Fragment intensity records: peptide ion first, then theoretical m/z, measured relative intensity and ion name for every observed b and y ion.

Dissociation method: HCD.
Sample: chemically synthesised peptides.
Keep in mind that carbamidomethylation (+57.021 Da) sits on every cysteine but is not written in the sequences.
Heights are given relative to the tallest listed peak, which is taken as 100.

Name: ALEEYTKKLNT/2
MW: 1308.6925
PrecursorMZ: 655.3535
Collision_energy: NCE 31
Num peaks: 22
120.066 7 y1+
185.128 100 b2+
234.108 17 y2+
314.171 35 b3+
434.250 10 y7++
443.214 19 b4+
475.287 31 y4+
498.772 18 y8++
538.803 6 b9++
563.293 56 y9++
595.824 14 b10++
603.382 25 y5+
606.277 4 b5+
619.835 35 y10++
704.430 43 y6+
707.325 5 b6+
835.420 2 b7+
867.493 49 y7+
963.515 13 b8+
996.536 35 y8+
1076.599 14 b9+
1125.579 34 y9+

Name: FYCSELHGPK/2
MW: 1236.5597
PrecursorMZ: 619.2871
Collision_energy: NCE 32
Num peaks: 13
147.113 5 y1+
244.166 5 y2+
301.187 23 y3+
311.139 15 b2+
438.246 19 y4+
464.221 26 y8++
471.170 7 b3+
545.753 20 y9++
551.330 11 y5+
680.373 12 y6+
767.405 55 y7+
927.435 100 y8+
1090.499 15 y9+

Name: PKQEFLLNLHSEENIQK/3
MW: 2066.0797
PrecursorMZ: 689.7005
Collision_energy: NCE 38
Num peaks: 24
147.113 62 y1+
226.155 100 b2+
275.171 38 y2+
354.214 41 b3+
388.255 10 y3+
483.256 13 b4+
492.741 17 y8++
502.298 13 y4+
549.283 4 y9++
630.325 13 b5+
631.341 19 y5+
662.846 10 y11++
743.409 17 b6+
760.384 13 y6+
783.402 12 b13++
840.423 23 b14++
847.416 59 y7+
856.493 14 b7+
970.536 15 b8+
984.474 42 y8+
1083.620 12 b9+
1097.559 6 y9+
1211.601 16 y10+
1324.686 10 y11+

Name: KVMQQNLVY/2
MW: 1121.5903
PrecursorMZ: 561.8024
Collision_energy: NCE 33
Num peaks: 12
182.081 81 y1+
228.171 6 b2+
281.150 23 y2+
308.168 8 b5++
359.211 15 b3+
365.189 24 b6++
421.731 21 b7++
487.270 10 b4+
615.328 30 b5+
729.371 100 b6+
842.455 86 b7+
941.524 21 b8+

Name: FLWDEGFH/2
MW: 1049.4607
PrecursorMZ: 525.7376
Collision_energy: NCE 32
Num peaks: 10
156.077 55 y1+
261.160 18 b2+
303.145 11 y2+
360.167 20 y3+
395.661 2 y6++
452.203 2 y7++
489.209 29 y4+
604.236 42 y5+
790.315 100 y6+
903.400 11 y7+

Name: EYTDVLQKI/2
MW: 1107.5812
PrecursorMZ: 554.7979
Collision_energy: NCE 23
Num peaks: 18
132.102 18 y1+
260.197 81 y2+
293.113 29 b2+
388.255 40 y3+
394.161 6 b3+
408.745 23 y7++
489.251 4 b8++
490.277 4 y8++
501.340 100 y4+
509.188 6 b4+
600.408 33 y5+
608.256 10 b5+
715.435 52 y6+
721.340 8 b6+
816.483 95 y7+
849.399 11 b7+
977.494 5 b8+
979.546 3 y8+

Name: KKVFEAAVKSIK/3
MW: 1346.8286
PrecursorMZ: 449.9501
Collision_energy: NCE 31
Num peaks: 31
129.102 100 b2++
147.113 35 y1+
257.197 6 b2+
260.197 4 y2+
287.700 7 y5++
316.692 2 b5++
323.218 11 y6++
347.229 21 y3+
352.211 6 b6++
356.266 4 b3+
358.737 20 y7++
387.729 4 b7++
423.258 5 y8++
475.324 23 y4+
496.792 16 y9++
501.311 1 b9++
503.334 3 b4+
544.827 6 b10++
546.327 23 y10++
574.392 25 y5+
601.369 7 b11++
610.374 35 y11++
632.377 7 b5+
645.429 22 y6+
703.414 7 b6+
716.466 18 y7+
774.451 7 b7+
845.509 12 y8+
873.519 5 b8+
992.578 9 y9+
1091.646 2 y10+

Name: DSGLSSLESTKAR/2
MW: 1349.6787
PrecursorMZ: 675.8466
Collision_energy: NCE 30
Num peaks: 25
175.119 6 y1+
203.066 5 b2+
246.156 6 y2+
260.088 32 b3+
373.172 13 b4+
374.251 4 y3+
402.732 2 y7++
446.248 5 y8++
460.204 8 b5+
475.299 5 y4+
489.764 26 y9++
546.306 10 y10++
547.236 3 b6+
562.331 22 y5+
574.817 26 y11++
618.333 24 y12++
660.320 2 b7+
691.373 41 y6+
789.362 2 b8+
804.457 24 y7+
891.489 50 y8+
978.521 100 y9+
1091.605 4 y10+
1148.627 6 y11+
1176.574 2 b12+

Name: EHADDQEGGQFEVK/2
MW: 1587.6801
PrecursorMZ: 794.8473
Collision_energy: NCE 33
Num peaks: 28
147.113 32 y1+
246.181 35 y2+
267.109 100 b2+
338.146 35 b3+
375.224 11 y3+
453.173 7 b4+
470.176 2 b9++
522.292 18 y4+
534.205 5 b10++
568.200 8 b5+
607.739 4 b11++
650.351 3 y5+
696.258 10 b6+
707.372 7 y6+
730.326 19 y13++
764.394 29 y7+
825.301 10 b7+
882.322 3 b8+
893.436 14 y8+
939.344 3 b9+
1021.495 12 y9+
1067.402 12 b10+
1136.522 11 y10+
1214.471 5 b11+
1251.549 22 y11+
1322.586 36 y12+
1343.513 7 b12+
1442.582 2 b13+

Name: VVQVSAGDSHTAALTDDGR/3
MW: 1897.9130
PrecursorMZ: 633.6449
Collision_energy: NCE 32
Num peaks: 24
175.119 5 y1+
199.144 28 b2+
232.140 33 y2+
327.203 41 b3+
347.167 20 y3+
426.271 3 b4+
462.194 7 y4+
528.757 13 y10++
563.242 31 y5+
572.273 19 y11++
629.787 8 y12++
658.297 25 y13++
676.326 17 y6+
693.816 21 y14++
737.332 100 y15++
747.363 30 y7+
786.866 52 y16++
818.400 31 y8+
850.895 18 y17++
919.448 43 y9+
1056.507 9 y10+
1143.539 9 y11+
1315.587 3 y13+
1473.656 4 y15+

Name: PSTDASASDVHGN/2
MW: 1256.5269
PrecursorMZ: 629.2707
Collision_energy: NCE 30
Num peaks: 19
133.061 19 y1+
185.092 77 b2+
327.141 100 y3+
401.167 62 b4+
426.210 52 y4+
472.204 34 b5+
534.733 38 b11++
541.237 23 y5+
559.236 17 b6+
563.244 40 b12++
628.269 29 y6+
699.306 50 y7+
786.338 93 y8+
832.332 39 b9+
857.375 74 y9+
931.400 18 b10+
972.402 65 y10+
1073.449 85 y11+
1160.481 86 y12+

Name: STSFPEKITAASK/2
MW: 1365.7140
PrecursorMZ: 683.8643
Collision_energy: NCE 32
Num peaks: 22
147.113 10 y1+
189.087 14 b2+
234.145 16 y2+
276.119 9 b3+
305.182 6 y3+
376.219 6 y4+
472.774 45 y9++
477.267 12 y5+
546.308 19 y10++
589.824 15 y11++
590.351 15 y6+
640.348 11 y12++
718.446 11 y7+
847.488 8 y8+
890.462 4 b8+
944.541 100 y9+
991.509 2 b9+
1062.547 3 b10+
1091.609 7 y10+
1133.584 4 b11+
1178.642 13 y11+
1220.616 2 b12+